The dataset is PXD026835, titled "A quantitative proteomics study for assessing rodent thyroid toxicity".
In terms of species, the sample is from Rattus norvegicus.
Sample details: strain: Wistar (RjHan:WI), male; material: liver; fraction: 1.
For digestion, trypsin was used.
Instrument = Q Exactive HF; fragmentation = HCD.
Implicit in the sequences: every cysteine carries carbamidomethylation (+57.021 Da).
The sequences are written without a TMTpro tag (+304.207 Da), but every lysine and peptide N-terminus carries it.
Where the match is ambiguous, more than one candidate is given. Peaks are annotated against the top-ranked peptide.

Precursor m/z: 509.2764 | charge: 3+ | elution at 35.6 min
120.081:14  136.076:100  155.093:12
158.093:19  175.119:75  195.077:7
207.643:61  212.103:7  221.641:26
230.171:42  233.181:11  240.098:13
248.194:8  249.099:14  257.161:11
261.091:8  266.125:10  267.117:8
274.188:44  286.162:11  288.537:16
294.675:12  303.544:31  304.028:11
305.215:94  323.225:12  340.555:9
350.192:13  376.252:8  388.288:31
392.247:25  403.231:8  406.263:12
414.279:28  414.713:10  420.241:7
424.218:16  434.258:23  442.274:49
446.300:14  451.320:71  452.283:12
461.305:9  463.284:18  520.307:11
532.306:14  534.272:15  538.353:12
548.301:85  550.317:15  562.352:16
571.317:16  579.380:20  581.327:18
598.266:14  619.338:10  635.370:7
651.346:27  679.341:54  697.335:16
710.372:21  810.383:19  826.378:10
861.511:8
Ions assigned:
* 305.215 = cleaved tag
* 548.301 = b2
* 451.320 = y1
* 679.341 = b3
* 651.346 = a3
* 434.258 = b1
* 579.380 = y2
* 810.383 = b4
* 562.352 = y2-NH3
* 406.263 = a1
* 520.307 = a2
Possible sequences:
  ENMMHQK [0.99]
Elemental formula: C52[13C]14H110N14[15N]4O18S2; Calculated mass: 1524.8038 Da; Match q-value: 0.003
Likely interfering peptide: HEQEYMEVR, charge 3, m/z 508.92; its peaks: y1 175.119, y2 274.188, y3 403.231, y4 534.272, b2 571.317, y5 697.335, y6 826.378